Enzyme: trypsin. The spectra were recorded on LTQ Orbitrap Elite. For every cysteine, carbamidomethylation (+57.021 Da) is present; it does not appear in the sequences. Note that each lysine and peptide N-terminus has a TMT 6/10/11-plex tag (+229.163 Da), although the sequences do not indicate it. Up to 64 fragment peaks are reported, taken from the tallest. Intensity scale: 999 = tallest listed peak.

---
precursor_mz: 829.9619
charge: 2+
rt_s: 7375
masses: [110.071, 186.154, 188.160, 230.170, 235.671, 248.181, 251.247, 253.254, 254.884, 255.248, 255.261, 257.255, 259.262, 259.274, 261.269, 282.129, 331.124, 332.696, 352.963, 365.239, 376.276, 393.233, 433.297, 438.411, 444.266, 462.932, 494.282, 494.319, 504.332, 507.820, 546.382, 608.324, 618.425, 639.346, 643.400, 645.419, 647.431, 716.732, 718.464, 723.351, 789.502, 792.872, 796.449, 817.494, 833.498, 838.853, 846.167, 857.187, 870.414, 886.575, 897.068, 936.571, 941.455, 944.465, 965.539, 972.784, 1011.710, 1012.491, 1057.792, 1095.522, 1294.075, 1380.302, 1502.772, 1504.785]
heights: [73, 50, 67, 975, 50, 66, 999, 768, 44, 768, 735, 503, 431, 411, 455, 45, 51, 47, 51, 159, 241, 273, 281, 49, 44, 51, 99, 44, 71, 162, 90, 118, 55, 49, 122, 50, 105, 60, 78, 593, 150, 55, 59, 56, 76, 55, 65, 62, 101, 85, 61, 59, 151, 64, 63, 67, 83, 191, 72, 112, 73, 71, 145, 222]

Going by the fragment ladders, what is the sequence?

With m/z 829.9619 and charge 2+, the precursor has a neutral mass of 1657.909 Da.

y ions: C-terminus first, starting mass water plus a proton (19.018):
y1 376.276: +357.258 = K(+229.16)
y2 433.297: +57.021 = G
y3 546.382: +113.085 = L/I
y4 647.431: +101.049 = T
y5 718.464: +71.033 = A
y6 789.502: +71.038 = A
y7 936.571: +147.069 = F
What is left from the last y ion to MH+: 722.35 = a gap, left open

b series, read from the N-terminus, beginning at a proton (1.007):
b1 393.233: +392.226 = Y with the terminal +229.16
b2 494.282: +101.049 = T
b3 608.324: +114.042 = N
b4 723.351: +115.027 = D
b5 870.414: +147.063 = F
b6 941.455: +71.041 = A
b7 1012.491: +71.036 = A

Peptide: YTNDFAATIGK | calculated mass: 1657.908 Da. The masses do not tell L from I, so that choice is not read from the ladders.

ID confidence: near certain
Peak identities: tag ion = 230.17, int TND = 331.12, a1 = 365.24, y1 = 376.28, b1 = 393.23, y2 = 433.30, b2 = 494.28, y3 = 546.38, b3 = 608.32, y4 = 647.43, y5 = 718.46, b4 = 723.35, y6 = 789.50, b5 = 870.41, y7 = 936.57, b6 = 941.46, b7 = 1012.49, b8-H2O = 1095.52